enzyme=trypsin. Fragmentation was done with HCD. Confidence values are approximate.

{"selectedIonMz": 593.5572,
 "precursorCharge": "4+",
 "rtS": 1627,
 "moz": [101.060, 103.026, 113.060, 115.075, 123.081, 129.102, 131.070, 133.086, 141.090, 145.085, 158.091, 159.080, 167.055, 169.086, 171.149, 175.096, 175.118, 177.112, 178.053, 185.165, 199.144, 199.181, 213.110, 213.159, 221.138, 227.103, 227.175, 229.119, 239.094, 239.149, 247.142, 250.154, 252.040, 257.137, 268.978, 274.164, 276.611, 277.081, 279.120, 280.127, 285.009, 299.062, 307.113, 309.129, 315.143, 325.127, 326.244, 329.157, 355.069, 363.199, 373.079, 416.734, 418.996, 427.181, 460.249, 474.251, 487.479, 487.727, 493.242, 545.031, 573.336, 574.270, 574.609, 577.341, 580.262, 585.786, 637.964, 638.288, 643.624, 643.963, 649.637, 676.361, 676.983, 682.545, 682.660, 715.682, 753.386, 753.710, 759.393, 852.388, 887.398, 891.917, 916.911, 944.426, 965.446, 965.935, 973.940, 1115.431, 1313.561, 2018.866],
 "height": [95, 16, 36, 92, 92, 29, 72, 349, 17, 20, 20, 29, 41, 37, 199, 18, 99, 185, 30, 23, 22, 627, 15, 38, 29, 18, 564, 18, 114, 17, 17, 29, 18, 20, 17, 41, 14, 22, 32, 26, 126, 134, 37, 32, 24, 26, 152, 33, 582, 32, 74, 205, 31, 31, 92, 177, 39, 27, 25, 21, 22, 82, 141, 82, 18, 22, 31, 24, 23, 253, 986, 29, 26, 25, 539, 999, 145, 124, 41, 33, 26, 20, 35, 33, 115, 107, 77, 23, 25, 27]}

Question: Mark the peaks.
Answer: 175.118 y1, 363.199 y3, 676.361 y6, 416.734 y7^2+, 474.251 y8^2+, 493.242 y12^3+, 574.270 y14^3+, 649.637 y16^3+, 682.660 y17^3+, 715.682 y18^3+, 753.386 y19^3+, 227.175 b2, 326.244 b3, 158.091 y1-17, 852.388 y14-17^2+, 916.911 y15-17^2+, 965.446 y16-17^2+, 199.181 a2, 171.149 internal VV-28, 185.165 internal LV-28, 199.144 internal VV, 213.159 internal LV, 227.103 internal PE, 574.609 y14^3+ isotope

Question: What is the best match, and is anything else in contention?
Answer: LLVVPENENRMEDRLAETSR - 0.99

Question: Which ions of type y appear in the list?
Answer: y1, y3, y6, y7, y8, y12, y14, y16, y17, y18 and y19.

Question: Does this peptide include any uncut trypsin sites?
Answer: 2, on the C-terminal side of R10 and R14.